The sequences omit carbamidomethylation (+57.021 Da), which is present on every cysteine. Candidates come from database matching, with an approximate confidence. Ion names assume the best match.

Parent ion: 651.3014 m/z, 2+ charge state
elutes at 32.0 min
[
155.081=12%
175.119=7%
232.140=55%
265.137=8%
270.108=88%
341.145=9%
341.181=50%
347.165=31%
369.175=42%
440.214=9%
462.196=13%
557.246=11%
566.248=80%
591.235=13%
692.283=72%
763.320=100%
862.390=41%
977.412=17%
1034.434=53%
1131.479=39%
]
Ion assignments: {"763.32": "y7", "270.11": "PGD internal", "566.25": "y11++", "692.28": "y6", "232.14": "y2", "1034.43": "y10", "369.18": "PGDV internal", "862.39": "y8", "1131.48": "y11", "347.17": "y3", "977.41": "y9", "591.24": "y5", "462.20": "y4", "155.08": "PG internal", "557.25": "y11-H2O++", "440.21": "b5", "341.15": "APGD internal", "175.12": "y1"}
Plausible peptides:
#1 VAPGDVATEDDGR | 99%
Modifications: none
Molecular formula: C52H84N16O23
Theoretical neutral mass: 1300.5895 Da
Mass error: -1.0 ppm
Explained intensity: 92%
Observed mass: 1300.588 Da
Order not fixed by the main ion series: V1-A2

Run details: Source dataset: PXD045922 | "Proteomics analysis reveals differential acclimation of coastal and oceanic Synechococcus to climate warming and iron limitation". The proteins underwent trypsin digestion. The measurements were made on Q Exactive.